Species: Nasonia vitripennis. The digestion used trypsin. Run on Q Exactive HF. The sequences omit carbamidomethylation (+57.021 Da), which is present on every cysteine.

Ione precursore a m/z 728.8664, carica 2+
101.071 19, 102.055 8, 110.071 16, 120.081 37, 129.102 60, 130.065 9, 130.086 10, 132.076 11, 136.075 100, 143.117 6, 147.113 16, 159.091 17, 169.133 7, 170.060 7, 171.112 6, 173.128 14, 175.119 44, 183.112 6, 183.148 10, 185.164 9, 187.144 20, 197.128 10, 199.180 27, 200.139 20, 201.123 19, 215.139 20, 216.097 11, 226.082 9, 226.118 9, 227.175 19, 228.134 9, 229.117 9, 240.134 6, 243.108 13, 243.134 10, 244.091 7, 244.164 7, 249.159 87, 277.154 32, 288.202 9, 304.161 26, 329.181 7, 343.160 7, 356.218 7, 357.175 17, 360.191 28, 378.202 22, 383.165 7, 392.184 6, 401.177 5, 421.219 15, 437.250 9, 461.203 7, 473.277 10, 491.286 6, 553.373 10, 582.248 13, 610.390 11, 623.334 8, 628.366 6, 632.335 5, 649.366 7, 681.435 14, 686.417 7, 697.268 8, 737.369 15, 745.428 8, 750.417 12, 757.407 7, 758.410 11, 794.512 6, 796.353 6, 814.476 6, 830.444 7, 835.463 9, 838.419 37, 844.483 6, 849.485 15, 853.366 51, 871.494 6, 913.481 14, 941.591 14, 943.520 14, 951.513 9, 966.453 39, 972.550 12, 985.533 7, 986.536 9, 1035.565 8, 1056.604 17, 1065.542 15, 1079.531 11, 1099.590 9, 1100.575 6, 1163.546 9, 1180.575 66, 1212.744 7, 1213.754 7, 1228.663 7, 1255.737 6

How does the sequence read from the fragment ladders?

Precursor at m/z 728.8664 and 2+, hence neutral mass 1455.718 Da.

y series, read from the C-terminus, starting from water plus a proton (19.018):
y1 175.119: +156.101 = R
y3 437.250: +262.131 = possibly V + Y
y4 623.334: +186.084 = W
y5 737.369: +114.035 = N
y6 838.419: +101.050 = T
y7 951.513: +113.094 = L/I
y8 1065.542: +114.029 = N
y9 1180.575: +115.033 = D
Gap from the last y ion to MH+: 276.15 = possibly L/I + Y

b ladder (N-terminus first), start = proton (1.007):
b2 277.154: +276.147 = possibly L/I + Y
b3 392.184: +115.030 = D

Together the steps give [276.147]DNLTNW[262.131]R, with each open stretch written as its mass. I and L are not distinguished.

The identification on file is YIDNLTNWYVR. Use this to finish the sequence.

276.147 = YI (calculated 276.147)
262.131 = YV (calculated 262.132)
The whole peptide comes to 1455.715 Da, against 1455.718 measured.

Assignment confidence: 0.99
Fragment assignments:
m/z 136.075: immonium Y
m/z 159.091: immonium W
m/z 175.119: y1
m/z 249.159: a2
m/z 277.154: b2
m/z 329.181: internal NLT
m/z 343.160: internal IDN
m/z 392.184: b3
m/z 437.250: y3
m/z 623.334: y4
m/z 737.369: y5
m/z 838.419: y6
m/z 951.513: y7
m/z 1065.542: y8
m/z 1163.546: y9-NH3
m/z 1180.575: y9
Another precursor seems to contribute: IYTILGVDYDER (2+, m/z 728.87): y2 304.161, b3 378.202, b4 491.286, y4 582.248, y7 853.366, y8 966.453, y9 1079.531